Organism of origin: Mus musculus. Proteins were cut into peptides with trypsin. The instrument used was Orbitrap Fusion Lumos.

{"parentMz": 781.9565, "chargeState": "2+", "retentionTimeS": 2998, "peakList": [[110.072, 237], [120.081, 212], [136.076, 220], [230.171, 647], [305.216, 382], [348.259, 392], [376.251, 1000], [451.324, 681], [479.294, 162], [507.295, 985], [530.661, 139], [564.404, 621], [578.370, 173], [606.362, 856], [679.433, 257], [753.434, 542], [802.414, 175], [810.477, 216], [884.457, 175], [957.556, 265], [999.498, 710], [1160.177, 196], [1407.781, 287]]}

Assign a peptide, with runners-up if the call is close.
#1 (+304.21)-AMVFMDIK(+304.21) (99%)

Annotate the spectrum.
120.081 is F immonium, 305.216 is intact tag, 348.259 is a1, 376.251 is b1, 451.324 is y1, 479.294 is a2, 507.295 is b2, 564.404 is y2, 578.370 is a3, 606.362 is b3, 679.433 is y3, 753.434 is b4, 810.477 is y4, 884.457 is b5, 957.556 is y5, 999.498 is b6

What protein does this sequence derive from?
Intermembrane lipid transfer protein VPS13A (Vps13a, Q5H8C4), residues 751 to 758.

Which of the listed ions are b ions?
b1, b2, b3, b4, b5 and b6.

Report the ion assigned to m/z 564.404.
The peak at m/z 564.404 comes from y2, that is, the last 2 residues (IK), charge 1+.